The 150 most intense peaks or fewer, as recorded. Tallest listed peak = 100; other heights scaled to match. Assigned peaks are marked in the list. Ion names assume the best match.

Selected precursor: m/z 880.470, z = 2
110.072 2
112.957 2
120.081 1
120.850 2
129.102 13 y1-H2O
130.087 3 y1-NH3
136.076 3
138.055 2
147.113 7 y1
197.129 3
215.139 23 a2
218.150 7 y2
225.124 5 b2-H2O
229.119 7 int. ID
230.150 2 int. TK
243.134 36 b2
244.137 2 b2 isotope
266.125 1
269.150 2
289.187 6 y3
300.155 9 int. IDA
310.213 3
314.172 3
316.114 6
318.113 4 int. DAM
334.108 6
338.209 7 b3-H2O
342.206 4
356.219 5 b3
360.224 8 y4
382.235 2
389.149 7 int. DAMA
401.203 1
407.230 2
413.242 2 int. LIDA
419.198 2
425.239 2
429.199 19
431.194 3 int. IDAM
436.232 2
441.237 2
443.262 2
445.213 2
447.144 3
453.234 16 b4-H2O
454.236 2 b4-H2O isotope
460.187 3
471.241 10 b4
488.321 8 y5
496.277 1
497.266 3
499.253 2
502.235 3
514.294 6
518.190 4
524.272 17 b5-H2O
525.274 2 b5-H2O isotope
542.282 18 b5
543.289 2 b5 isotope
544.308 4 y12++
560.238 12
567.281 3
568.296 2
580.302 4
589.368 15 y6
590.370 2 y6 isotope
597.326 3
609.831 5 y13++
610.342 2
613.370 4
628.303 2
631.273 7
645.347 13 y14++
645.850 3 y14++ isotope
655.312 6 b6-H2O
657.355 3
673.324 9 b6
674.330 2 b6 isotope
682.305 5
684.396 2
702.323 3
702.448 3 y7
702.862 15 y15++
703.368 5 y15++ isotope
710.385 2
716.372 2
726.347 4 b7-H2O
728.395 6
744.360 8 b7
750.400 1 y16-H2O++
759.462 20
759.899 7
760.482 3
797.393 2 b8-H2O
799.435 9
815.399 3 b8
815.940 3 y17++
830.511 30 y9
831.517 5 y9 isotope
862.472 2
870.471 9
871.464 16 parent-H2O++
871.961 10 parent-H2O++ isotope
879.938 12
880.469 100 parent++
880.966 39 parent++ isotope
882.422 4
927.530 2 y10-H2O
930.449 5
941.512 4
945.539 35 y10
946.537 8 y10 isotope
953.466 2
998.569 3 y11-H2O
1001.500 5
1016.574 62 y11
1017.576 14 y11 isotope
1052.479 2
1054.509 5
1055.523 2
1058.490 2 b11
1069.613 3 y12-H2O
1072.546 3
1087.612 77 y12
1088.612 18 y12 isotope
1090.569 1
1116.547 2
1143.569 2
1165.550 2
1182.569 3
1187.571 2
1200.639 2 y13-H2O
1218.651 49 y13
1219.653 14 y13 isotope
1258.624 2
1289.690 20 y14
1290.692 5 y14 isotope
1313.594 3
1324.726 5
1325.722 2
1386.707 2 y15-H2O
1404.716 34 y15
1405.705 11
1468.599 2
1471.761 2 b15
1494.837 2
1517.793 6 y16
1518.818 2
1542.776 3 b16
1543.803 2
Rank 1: ELIDAMAADAGITKAAAK
Reliability: confident
Chemical formula: C75H130N20O26S; Calculated monoisotopic mass: 1758.9186 Da; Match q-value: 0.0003; Source protein: Histone family protein DNA-binding protein (Celly_3180, F0REI2); Species: Cellulophaga lytica; Precursor neutral mass: 1758.925 Da

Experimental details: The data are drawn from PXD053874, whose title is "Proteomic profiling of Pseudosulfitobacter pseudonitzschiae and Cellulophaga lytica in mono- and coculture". Organisms in this study: Cellulophaga lytica and Pseudosulfitobacter pseudonitzschiae. The sample: material: cells from agar colonies; medium: RMAR agar (1.2% agar). Proteins were digested with trypsin. Tandem mass spectra were obtained on Orbitrap Exploris 480 by means of HCD fragmentation.